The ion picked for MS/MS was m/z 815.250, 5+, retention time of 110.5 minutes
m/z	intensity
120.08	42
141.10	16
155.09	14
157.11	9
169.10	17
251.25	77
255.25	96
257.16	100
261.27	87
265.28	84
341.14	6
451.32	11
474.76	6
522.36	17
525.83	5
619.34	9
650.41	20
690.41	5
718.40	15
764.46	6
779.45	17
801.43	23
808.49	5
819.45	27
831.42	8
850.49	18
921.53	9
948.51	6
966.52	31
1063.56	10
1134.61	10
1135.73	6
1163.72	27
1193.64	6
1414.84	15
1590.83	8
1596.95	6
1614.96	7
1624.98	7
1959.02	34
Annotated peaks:
y1 +K(tmtpro): 451.32
y13++: 831.42
y16 +PVT: 1959.02
b4++: 525.83
b5 +L: 1163.72
b8 +PPG: 1414.84
b9++ +L: 764.46
b10 +S: 1614.96
y7-NH3++: 474.76
y9-NH3: 1134.61
b10-H2O: 1596.95
a5: 1135.73
First choice: (tmtpro)-SK(tmtpro)PELPPGLSPEATTPVTPC(cam)RPEGGEAGLSK(tmtpro)
Confidence in the match: strong, 90%
Elemental formula: C160[13C]21H298N40[15N]6O56S
Monoisotopic mass: 4071.2132 Da
Backbone bonds with an ion: 8 of 30
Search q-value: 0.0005
Observed mass: 4071.214 Da
Residues the ladder does not order: S1-E4, P6-G8, P11-T15, P16-T18, P19-S30
Probably mixed in: (tmtpro)-EQGVTFPAIGSQAAEQAK(tmtpro) (3+, m/z 814.11): y2 522.36, b3 619.34, y3 650.41, b4 718.40, y4 779.45, b5 819.45, y5 850.49, b7 1063.56, b13 1590.83

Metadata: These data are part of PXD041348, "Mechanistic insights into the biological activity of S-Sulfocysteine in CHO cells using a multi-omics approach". The sample under study is from Cricetulus griseus. Sample conditions: run type: fraction series; strain: CHO-K1 GS; material: cells; extract: tryptic peptides, high pH reversed-phase fraction; fraction: fraction 3. Protein cleavage by trypsin. The instrument used was timsTOF Pro.